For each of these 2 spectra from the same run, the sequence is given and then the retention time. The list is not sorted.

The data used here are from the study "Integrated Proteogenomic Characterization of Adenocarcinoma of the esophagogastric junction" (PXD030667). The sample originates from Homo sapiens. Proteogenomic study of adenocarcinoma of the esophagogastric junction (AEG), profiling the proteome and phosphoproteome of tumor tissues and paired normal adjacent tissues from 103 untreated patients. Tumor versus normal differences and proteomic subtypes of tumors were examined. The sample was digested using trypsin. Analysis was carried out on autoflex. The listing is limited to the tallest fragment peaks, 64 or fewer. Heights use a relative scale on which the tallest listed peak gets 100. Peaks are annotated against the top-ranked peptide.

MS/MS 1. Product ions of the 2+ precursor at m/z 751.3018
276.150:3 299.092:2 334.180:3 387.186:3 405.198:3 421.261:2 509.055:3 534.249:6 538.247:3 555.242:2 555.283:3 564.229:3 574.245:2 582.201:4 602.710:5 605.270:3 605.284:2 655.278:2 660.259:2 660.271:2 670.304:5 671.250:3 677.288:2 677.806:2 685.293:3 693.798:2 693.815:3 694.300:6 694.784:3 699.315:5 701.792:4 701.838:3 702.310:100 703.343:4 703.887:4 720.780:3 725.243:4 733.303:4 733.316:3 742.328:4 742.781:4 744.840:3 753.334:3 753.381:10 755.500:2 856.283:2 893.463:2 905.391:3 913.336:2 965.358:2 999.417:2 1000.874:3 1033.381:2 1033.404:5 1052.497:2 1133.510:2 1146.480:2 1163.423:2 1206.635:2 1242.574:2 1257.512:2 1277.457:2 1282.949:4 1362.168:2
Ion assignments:
* 276.150 = y2
* 405.198 = y3
* 534.249 = y4
* 605.284 = y5
* 387.186 = y3-H2O
* 1033.404 = y9-H3PO4
* 1146.480 = y10-H3PO4
* 555.283 = b5-H3PO4
* 670.304 = b6-H3PO4
* 999.417 = b9-H3PO4
* 1257.512 = b11-H3PO4
* 702.310 = p-H3PO4 2+
* 742.781 = p-NH3 2+
Hits:
1. KEIS[Phospho]DDEAEEEK [confident, 99%]
tR = 14.8 min

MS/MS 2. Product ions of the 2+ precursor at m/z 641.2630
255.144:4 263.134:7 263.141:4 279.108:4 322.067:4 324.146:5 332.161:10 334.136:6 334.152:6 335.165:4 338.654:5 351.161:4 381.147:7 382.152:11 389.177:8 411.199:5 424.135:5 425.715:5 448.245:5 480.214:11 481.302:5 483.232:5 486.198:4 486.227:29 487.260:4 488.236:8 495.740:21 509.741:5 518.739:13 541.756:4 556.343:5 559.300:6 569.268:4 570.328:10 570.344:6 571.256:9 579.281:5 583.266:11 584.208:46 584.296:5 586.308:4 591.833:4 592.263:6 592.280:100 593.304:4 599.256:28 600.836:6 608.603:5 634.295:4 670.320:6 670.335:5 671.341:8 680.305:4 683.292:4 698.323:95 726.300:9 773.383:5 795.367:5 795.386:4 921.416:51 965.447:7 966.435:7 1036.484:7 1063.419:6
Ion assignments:
* 263.141 = y2
* 584.208 = y5
* 683.292 = y6
* 1063.419 = y9
* 334.136 = b3
* 599.256 = b5
* 698.323 = b6
* 795.386 = b7
* 332.161 = y3-H3PO4
* 389.177 = y4-H3PO4
* 486.227 = y5-H3PO4
* 425.715 = y8-H3PO4 2+
* 965.447 = y9-H3PO4
* 483.232 = y9-H3PO4 2+
* 1036.484 = y10-H3PO4
* 518.739 = y10-H3PO4 2+
* 680.305 = b6-H2O
* 921.416 = b9-H3PO4
* 509.741 = b10-H3PO4 2+
* 571.256 = a5
* 592.280 = p-H3PO4 2+
Hits:
1. FADQHVPGS[Phospho]PF [confident, 99%]
tR = 42.6 min